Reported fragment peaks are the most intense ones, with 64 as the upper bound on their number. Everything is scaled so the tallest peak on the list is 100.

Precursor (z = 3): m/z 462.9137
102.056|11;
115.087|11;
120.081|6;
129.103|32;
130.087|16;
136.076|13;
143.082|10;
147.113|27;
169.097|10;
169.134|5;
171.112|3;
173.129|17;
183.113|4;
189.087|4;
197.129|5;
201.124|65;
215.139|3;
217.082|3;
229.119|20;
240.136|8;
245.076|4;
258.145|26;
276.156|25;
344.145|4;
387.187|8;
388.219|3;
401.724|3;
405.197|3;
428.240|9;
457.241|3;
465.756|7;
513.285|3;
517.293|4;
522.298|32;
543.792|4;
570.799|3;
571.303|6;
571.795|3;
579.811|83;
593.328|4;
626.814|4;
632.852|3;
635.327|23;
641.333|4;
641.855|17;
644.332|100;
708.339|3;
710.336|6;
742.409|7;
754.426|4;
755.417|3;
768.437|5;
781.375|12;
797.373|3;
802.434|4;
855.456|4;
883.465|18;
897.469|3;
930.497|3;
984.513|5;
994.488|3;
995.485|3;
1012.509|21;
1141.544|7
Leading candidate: VEDLQRQLEEK
Assignment confidence: 0.99
PTMs: none
Chemical formula: C58H99N17O22
Error: +3.0 ppm
Share of listed intensity explained: 66%
Backbone bonds with an ion: 8 of 10
Observed mass: 1385.719 Da
Labelled peaks:
* 147.11 = y1
* 276.16 = y2
* 405.20 = y3
* 401.72 = y6^2
* 930.50 = y7
* 465.76 = y7^2
* 522.30 = y8^2
* 579.81 = y9^2
* 644.33 = y10^2
* 229.12 = b2
* 344.15 = b3
* 129.10 = y1-H2O
* 130.09 = y1-NH3
* 258.15 = y2-H2O
* 387.19 = y3-H2O
* 513.29 = y8-H2O^2
* 570.80 = y9-H2O^2
* 571.30 = y9-NH3^2
* 635.33 = y10-H2O^2
* 201.12 = a2
* 457.24 = p-NH3^3
* 217.08 = internal ED-CO
* 245.08 = internal ED
* 102.06 = imm(E)

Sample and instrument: Species of origin: Homo sapiens. Sample conditions: material: colorectal tissue, microdissected cells (FFPE); clinical group: adenoma. The proteins were cleaved with trypsin. Which fragmentation method? HCD.